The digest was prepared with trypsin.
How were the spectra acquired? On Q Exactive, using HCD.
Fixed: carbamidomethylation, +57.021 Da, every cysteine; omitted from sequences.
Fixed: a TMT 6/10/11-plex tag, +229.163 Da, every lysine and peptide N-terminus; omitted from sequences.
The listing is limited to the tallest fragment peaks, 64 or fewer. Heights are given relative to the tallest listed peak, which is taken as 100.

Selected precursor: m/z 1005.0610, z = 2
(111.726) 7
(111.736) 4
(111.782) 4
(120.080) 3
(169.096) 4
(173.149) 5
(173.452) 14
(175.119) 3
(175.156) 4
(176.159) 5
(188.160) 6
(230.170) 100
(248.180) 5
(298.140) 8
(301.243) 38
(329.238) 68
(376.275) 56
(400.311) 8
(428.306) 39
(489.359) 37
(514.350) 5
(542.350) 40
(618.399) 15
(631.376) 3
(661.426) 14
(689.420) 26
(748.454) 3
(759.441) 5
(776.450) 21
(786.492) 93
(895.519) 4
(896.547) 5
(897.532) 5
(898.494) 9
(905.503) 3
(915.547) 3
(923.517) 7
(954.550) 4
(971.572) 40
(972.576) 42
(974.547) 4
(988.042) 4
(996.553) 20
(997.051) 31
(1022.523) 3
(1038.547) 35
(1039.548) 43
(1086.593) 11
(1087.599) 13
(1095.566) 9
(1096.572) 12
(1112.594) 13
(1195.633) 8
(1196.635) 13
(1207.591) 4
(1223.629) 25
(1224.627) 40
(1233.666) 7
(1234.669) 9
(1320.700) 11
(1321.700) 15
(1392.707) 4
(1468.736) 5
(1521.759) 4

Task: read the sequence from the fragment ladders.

Precursor neutral mass is 2008.107 Da (m/z 1005.0610, charge state 2+).

The y series is read from the C-terminus and starts from water plus a proton (19.018):
y1 376.275: +357.257 = K(+229.16)
y2 489.359: +113.084 = L/I
y3 618.399: +129.040 = E
y5 786.492: +168.093 = a gap (could be A + P, in either order)
y7 971.572: +185.080 = a gap (could be A + N, or G + Q, in either order)
y8 1086.593: +115.021 = D
y9 1233.666: +147.073 = F
Difference between MH+ and the last y ion: 775.45 = unidentified residues

b series (read from the N-terminus; start 1.007, a proton):
b1 329.238: +328.231 = V with the terminal +229.16
b2 428.306: +99.068 = V
b3 542.350: +114.044 = N
b4 689.420: +147.070 = F
b5 776.450: +87.030 = S
b6 923.517: +147.067 = F
b7 1038.547: +115.030 = D
b8 1095.566: +57.019 = G
b9 1223.629: +128.063 = Q

Together the steps give VVNFSFDGQ[168.093 Da]ELK, with each open stretch written as its mass. Read L as L or I.

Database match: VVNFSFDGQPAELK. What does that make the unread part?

PA accounts for the 168.093 gap (calc. 168.090).
Peptide mass: 2008.104 Da (calculated).

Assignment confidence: 0.99
Fragment ions: 230.170 -> intact tag, 786.492 -> y5, 329.238 -> b1, 376.275 -> y1, 1039.548 -> b7 M+1, 972.576 -> y7 M+1, 971.572 -> y7, 542.350 -> b3, 428.306 -> b2, 301.243 -> a1, 489.359 -> y2, 1038.547 -> b7, 997.051 -> prec-NH3²⁺ M+1, 689.420 -> b4, 1223.629 -> b9, 776.450 -> b5, 996.553 -> prec-NH3²⁺, 618.399 -> y3, 661.426 -> a4, 1087.599 -> y8 M+1, 1096.572 -> b8 M+1, 1086.593 -> y8, 1234.669 -> y9 M+1, 1095.566 -> b8, 1195.633 -> a9, 400.311 -> a2, 298.140 -> int(PAE), 923.517 -> b6, 1233.666 -> y9, 514.350 -> a3, 896.547 -> y6-H2O, 169.096 -> int(PA), 954.550 -> y7-NH3, 895.519 -> a6, 748.454 -> a5, 120.080 -> F immonium, 905.503 -> b6-H2O